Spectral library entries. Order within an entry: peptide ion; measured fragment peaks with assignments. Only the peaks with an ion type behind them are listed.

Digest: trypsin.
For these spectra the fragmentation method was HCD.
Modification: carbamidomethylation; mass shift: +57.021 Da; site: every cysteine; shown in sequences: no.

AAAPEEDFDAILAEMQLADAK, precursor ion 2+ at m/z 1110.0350
218.150 30 y2
298.141 9 int APE
333.177 23 y3
356.146 44 int PEE
404.214 27 y4
440.214 10 b5
471.173 100 int PEED
517.299 33 y5
618.240 22 int PEEDF
628.331 10 y6-17
733.263 40 int PEEDFD
776.403 46 y7
905.442 38 y8
976.473 77 y9
1003.480 15 y18(2+)
1089.561 85 y10
1101.513 11 p-17(2+)
1202.646 26 y11
1273.685 25 y12
1274.682 27 y12 M+1
1388.710 28 y13
1535.776 19 y14
1536.789 28 y14 M+1
1650.798 19 y15
1651.809 22 y15 M+1
Match probability: 99%